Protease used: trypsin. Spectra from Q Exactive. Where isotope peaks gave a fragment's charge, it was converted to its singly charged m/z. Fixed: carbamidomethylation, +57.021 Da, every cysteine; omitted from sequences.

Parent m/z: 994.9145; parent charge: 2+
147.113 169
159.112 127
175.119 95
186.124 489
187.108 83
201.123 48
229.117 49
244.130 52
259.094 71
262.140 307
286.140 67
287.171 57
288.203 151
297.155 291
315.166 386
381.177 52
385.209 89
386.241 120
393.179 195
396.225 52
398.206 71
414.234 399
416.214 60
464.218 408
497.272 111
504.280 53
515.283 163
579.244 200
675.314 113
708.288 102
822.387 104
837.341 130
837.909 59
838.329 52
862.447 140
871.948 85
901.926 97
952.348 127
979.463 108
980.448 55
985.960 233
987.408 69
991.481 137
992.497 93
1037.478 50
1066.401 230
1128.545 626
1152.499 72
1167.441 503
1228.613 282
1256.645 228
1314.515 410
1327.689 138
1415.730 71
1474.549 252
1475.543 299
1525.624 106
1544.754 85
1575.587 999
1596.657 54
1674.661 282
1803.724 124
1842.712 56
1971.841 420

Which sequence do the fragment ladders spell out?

Precursor at m/z 994.9145 and 2+, hence neutral mass 1987.814 Da.

Beginning at water plus a proton (19.018), read the y ions from the C-terminus:
y1 147.113: +128.095 = K
y2 262.140: +115.027 = D
y3 393.179: +131.039 = M
y4 464.218: +71.039 = A
y5 579.244: +115.026 = D
y6 708.288: +129.044 = E
y8 952.348: +244.060 = a gap that could be D + E
y9 1066.401: +114.053 = N
y10 1167.441: +101.040 = T
y11 1314.515: +147.074 = F
y12 1474.549: +160.034 = C(+57.02)
y13 1575.587: +101.038 = T
y14 1674.661: +99.074 = V
From the final y ion to the whole peptide (MH+): 314.16 = a gap that could be K + W

In the b series, reading runs from the N-terminus and begins at a proton (1.007):
b2 186.124: +185.117 = a gap that could be G + K
b3 315.166: +129.042 = E
b4 414.234: +99.068 = V
b5 515.283: +101.049 = T
b6 675.314: +160.031 = C(+57.02)
b7 822.387: +147.073 = F
b9 1037.478: +215.091 = a gap that could be N + T, or Q + S
b10 1152.499: +115.021 = D
b ion 1525.624: +373.125 = a gap, not read here
b ion 1596.657: +71.033 = A
b ion 1842.712: +246.055 = a gap that could be D + M
Remaining mass between the last b ion and MH+ - H2O: 128.10 = K

The complement of y 708.288 lies 129.04 from b 1152.499: E

These singly charged ions give only part of the sequence: (185.117 Da)EVTCFTNDEEDAMDK.

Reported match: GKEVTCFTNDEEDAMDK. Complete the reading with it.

185.117 = GK (calculated 185.116)
Calculated mass 1987.814 Da; observed 1987.814 Da.

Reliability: 99%
Peak assignments: 147.113: y1, 186.124: b2, 201.123: internal-VT, 229.117: internal-EV, 244.130: y2-H2O, 259.094: internal-EE, 262.140: y2, 287.171: a3, 297.155: b3-H2O, 315.166: b3, 386.241: a4, 393.179: y3, 396.225: b4-H2O, 414.234: b4, 464.218: y4, 497.272: b5-H2O, 515.283: b5, 579.244: y5, 675.314: b6, 708.288: y6, 822.387: b7, 952.348: y8, 1037.478: b9, 1066.401: y9, 1152.499: b10, 1167.441: y10, 1314.515: y11, 1474.549: y12, 1475.543: y12+i, 1525.624: b13, 1575.587: y13, 1596.657: b14, 1674.661: y14, 1803.724: y15, 1842.712: b16